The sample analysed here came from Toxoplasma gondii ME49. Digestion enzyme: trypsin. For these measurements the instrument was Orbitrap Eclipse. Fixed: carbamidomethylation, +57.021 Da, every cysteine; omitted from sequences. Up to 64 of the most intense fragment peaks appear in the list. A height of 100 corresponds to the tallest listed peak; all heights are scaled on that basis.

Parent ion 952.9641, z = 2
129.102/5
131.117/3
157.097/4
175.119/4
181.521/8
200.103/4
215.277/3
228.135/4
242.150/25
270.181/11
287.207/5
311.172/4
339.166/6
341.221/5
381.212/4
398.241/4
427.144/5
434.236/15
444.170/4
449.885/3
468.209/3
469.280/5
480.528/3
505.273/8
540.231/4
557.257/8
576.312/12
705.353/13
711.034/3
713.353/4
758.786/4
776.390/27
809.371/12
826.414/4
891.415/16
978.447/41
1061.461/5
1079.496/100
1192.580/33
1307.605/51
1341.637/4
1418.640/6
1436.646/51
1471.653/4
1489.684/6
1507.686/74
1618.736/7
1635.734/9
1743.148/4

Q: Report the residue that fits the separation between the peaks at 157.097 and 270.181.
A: A difference of 113.084 is observed; it matches leucine or isoleucine (L/I), residue mass 113.084.

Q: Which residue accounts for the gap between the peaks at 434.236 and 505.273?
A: Difference 71.037, in line with alanine (A) (residue mass 71.037).

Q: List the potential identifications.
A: GVLQAEDITSDAEAASATR
Est. probability: 99%
Other possibilities: none

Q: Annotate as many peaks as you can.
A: 129.10 a2+; 157.10 b2+; 175.12 y1+; 200.10 int. QA; 242.15 int. LQ; 270.18 b3+; 341.22 int. VLQ; 381.21 b4-NH3+; 398.24 b4+; 434.24 y4+; 444.17 int. QAED; 469.28 b5+; 505.27 y5+; 576.31 y6+; 705.35 y7+; 713.35 b7+; 776.39 y8+; 809.37 y16-H2O++; 891.42 y9+; 978.45 y10+; 1079.50 y11+; 1192.58 y12+; 1307.61 y13+; 1418.64 y14-H2O+; 1436.65 y14+; 1489.68 y15-H2O+; 1507.69 y15+; 1635.73 y16+

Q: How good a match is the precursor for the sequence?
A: A theoretical m/z of 952.9634 puts the error at +0.7 ppm.

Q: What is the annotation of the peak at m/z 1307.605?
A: The ion observed at m/z 1307.605 is y13+. It represents the last 13 residues (DITSDAEAASATR), charge 1+.